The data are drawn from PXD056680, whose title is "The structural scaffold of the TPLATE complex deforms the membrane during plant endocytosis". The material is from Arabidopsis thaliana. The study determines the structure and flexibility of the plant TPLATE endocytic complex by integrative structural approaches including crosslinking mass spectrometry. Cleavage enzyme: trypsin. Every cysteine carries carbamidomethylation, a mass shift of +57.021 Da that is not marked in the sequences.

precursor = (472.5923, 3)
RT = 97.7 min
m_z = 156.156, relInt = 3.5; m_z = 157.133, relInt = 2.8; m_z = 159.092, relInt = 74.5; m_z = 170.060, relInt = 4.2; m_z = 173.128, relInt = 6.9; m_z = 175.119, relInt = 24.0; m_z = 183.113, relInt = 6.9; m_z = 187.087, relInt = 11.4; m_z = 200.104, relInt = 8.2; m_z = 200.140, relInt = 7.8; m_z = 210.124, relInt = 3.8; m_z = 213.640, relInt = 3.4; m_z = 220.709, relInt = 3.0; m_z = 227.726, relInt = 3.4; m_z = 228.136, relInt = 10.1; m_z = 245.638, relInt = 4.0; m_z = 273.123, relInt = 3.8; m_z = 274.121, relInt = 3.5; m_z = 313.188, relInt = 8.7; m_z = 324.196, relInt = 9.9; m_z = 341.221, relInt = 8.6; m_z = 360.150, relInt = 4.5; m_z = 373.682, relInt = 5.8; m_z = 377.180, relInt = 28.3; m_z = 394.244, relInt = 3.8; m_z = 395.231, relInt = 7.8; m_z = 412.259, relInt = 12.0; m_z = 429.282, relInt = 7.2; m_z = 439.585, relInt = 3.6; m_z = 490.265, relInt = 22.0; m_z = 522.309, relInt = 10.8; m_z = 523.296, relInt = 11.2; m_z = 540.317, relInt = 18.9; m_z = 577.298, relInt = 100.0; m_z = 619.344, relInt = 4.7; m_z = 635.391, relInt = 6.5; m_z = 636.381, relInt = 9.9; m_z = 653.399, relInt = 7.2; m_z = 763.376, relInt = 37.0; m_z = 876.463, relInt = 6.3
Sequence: QVLAQIWSLSDR, high
PTMs: none | Formula: C63H102N18O19 | Calculated mass: 1414.7569 Da | Precursor mass error: -1.3 ppm | Explained intensity: 88% | Bond coverage: 9 of 11
Matched peaks:
175.119 → y1 +R
377.180 → y3 +SD
490.265 → y4 +L
245.638 → y4++
577.298 → y5 +S
763.376 → y6 +W
876.463 → y7 +I
228.136 → b2 +QV
341.221 → b3 +L
412.259 → b4 +A
540.317 → b5 +Q
653.399 → b6 +I
273.123 → y2-NH3
360.150 → y3-NH3
373.682 → y6-NH3++
210.124 → b2-H2O
324.196 → b3-NH3
394.244 → b4-H2O
395.231 → b4-NH3
522.309 → b5-H2O
523.296 → b5-NH3
635.391 → b6-H2O
636.381 → b6-NH3
200.140 → a2
200.104 → AQ internal
274.121 → WS internal
313.188 → LAQ internal
159.092 → Imm-W